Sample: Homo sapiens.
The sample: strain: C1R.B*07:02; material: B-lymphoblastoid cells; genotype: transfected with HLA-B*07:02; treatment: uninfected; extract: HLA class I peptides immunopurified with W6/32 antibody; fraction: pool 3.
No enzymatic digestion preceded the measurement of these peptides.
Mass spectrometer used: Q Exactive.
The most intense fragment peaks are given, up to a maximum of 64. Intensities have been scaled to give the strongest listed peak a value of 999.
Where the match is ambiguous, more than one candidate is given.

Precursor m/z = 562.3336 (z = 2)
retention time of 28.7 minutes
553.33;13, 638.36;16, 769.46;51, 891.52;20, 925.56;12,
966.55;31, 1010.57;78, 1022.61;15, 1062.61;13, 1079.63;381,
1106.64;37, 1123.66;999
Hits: {"TPRPSVPRTL": 0.90}
Formula: C49H86N16O14
Theoretical neutral mass: 1122.6509 Da
Precursor mass error: +1.5 ppm
Intensity explained: 68%
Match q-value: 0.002
Protein match: CDK5 and ABL1 enzyme substrate 2 (CABLES2, Q9BTV7)
Residues: 265-274
Precursor neutral mass: 1122.653 Da
Fragment assignments: precursor-18^2 553.33, b6 638.36, y7 769.46, b8 891.52, y8 925.56, y9 1022.61, precursor 1123.66